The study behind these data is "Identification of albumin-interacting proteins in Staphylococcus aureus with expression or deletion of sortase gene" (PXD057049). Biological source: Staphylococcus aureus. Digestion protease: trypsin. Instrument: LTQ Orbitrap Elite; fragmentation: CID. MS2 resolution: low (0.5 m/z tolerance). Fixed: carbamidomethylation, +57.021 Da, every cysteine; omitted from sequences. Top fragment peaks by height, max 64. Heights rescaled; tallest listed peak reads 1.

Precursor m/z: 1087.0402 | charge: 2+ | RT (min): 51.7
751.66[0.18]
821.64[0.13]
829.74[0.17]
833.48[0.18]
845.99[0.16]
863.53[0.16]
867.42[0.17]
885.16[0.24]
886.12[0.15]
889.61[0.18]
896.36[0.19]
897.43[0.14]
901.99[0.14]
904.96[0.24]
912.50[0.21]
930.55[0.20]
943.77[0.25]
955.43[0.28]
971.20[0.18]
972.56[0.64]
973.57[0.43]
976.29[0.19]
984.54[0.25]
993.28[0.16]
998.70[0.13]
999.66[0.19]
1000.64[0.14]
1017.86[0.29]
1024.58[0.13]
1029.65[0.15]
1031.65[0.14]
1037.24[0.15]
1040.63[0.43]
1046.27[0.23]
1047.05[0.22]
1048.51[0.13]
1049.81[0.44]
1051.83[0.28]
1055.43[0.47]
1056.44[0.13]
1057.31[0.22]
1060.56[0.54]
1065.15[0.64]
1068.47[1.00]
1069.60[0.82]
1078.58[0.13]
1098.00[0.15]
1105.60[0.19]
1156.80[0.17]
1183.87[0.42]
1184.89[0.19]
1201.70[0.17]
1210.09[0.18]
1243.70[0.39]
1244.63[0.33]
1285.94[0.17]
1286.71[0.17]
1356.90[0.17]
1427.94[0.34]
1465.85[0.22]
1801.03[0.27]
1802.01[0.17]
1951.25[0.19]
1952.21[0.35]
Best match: AETAPLYALSAISYEKELM[Oxidation]G
Confidence in the match: confident
Elemental formula: C97H153N21O33S
Calculated mass: 2172.0660 Da
Share of listed intensity explained: 36%
Bonds covered: 9 of 19
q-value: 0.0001
Measured neutral mass: 2172.066 Da
Fragment assignments:
y7-H2O: 867.42
b9-H2O: 912.50
b9: 930.55
y8-NH3: 955.43
y8: 972.56
y8 M+1: 973.57
b18^2: 976.29
b10-H2O: 999.66
b10-H2O M+1: 1000.64
b19^2: 1049.81
y19^2: 1051.83
y10: 1156.80
b12-H2O: 1183.87
b12-H2O M+1: 1184.89
b12: 1201.70
y11: 1243.70
y11 M+1: 1244.63
y12: 1356.90
y13: 1427.94
y16: 1801.03
y16 M+1: 1802.01
b18: 1951.25